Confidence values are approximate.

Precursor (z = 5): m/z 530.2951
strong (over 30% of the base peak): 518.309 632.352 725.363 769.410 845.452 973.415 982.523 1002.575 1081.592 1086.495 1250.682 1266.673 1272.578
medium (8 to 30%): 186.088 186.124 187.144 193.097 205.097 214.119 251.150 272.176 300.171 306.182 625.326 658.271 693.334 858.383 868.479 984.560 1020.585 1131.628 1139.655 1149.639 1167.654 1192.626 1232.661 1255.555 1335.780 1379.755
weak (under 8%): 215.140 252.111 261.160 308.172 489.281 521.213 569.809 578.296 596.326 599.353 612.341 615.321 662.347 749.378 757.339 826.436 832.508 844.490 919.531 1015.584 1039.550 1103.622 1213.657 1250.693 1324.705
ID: LH[Carbamidomethyl]VKPSISTFTLGQVNVHNPFVR
Estimated confidence: 55%
Other candidates: [Carbamidomethyl]-LHVKPSISTFTLGQVNVHNPFVR - 15%; LHVK[Carbamidomethyl]PSISTFTLGQVNVHNPFVR - 5%
Neutral mass: 2646.439 Da
Fragment ions for the leading candidate: 518.309 is y4; 632.352 is y5; 769.410 is y6; 868.479 is y7; 982.523 is y8; 1081.592 is y9; 1266.673 is y11; 1379.755 is y12; 308.172 is b2; 832.508 is b7; 919.531 is b8; 1020.585 is b9; 1167.654 is b10; 615.321 is y5-17; 1192.626 is y10-17; 625.326 is y11-17(2+); 1002.575 is b9-18; 1149.639 is b10-18; 1250.693 is b11-18; 1139.655 is a10; 186.088 is int. GQ; 186.124 is int. VN-28; 187.144 is int. TL-28; 214.119 is int. VN; 215.140 is int. TL; 252.111 is int. HN

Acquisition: The origin of the sample is Nematostella vectensis. Digested with trypsin. The mass spectrometer was Q Exactive. Note that fragments of known charge are reported as if singly charged.